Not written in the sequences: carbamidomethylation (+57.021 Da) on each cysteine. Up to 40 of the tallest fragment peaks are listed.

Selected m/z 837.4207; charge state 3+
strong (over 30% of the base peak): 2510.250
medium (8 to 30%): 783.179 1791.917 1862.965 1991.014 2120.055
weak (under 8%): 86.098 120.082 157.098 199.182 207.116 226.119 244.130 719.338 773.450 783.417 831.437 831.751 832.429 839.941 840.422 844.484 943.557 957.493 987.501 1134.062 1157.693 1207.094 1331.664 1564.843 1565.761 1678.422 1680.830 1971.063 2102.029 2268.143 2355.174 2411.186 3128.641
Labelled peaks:
- immonium L/I, 86.098
- immonium F, 120.082
- b(2), 157.098
- b(3)-H2O, 226.119
- b(3), 244.130
- b(7), 719.338
- precursor-NH3+++, 831.751
- b(8), 832.429
- y(17)-NH3++, 987.501
- y(19)++, 1134.062
- y(11), 1331.664
- y(13), 1565.761
- y(15), 1791.917
- y(16), 1862.965
- y(17), 1991.014
- y(18)-H2O, 2102.029
- y(18), 2120.055
- y(21), 2411.186
- precursor, 2510.250
Call: VGSFEQALIAYFNRDHAELMAK (0.90)
Modified residues: none | Formula: C113H172N30O33S | Share of listed intensity explained: 71% | Protein match: ATP synthase subunit alpha (atpA, C3K1E8) | Organism: Pseudomonas fluorescens

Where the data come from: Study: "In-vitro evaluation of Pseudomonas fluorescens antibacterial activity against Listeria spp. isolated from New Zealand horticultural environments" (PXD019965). Species sampled: Pseudomonas fluorescens. Digestion of the proteins employed trypsin. Instrument for these spectra: TripleTOF 6600.